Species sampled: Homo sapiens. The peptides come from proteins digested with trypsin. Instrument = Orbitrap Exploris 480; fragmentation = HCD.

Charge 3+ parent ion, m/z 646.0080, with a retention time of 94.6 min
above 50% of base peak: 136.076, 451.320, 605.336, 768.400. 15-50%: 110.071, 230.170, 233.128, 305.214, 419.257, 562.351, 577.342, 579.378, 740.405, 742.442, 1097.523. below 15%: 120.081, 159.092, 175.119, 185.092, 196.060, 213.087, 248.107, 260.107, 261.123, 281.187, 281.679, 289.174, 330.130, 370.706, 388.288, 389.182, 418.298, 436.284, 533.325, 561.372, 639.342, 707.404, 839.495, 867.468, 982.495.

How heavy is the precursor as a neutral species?
From (m/z − 1.00728) × 3 we get 1935.002 Da.

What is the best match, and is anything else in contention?
(tmtpro)-NWYVDDPYQK(tmtpro)
Confidence in the match: 0.99

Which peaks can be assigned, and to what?
| m/z | ion |
|---|---|
| 451.32 | y1 |
| 579.38 | y2 |
| 742.44 | y3 |
| 839.50 | y4 |
| 419.26 | b1 |
| 605.34 | b2 |
| 768.40 | b3 |
| 867.47 | b4 |
| 982.50 | b5 |
| 1097.52 | b6 |
| 561.37 | y2-H2O |
| 562.35 | y2-NH3 |
| 281.68 | y2-NH3(2+) |
| 577.34 | a2 |
| 740.41 | a3 |
| 185.09 | internal DP-CO |
| 213.09 | internal DP |
| 233.13 | internal PY-CO |
| 261.12 | internal PY |
| 330.13 | internal VDD |
| 389.18 | internal PYQ |
| 136.08 | Imm-Y |
| 159.09 | Imm-W |
| 305.21 | intact tag |

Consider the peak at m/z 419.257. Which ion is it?
The m/z 419.257 peak is b1, meaning the first residue (N), charge 1+.

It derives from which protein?
Large ribosomal subunit protein bL35m (MRPL35, Q9NZE8), residues 170 to 179.

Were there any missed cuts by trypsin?
None.

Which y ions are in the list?
y1, y2, y3 and y4.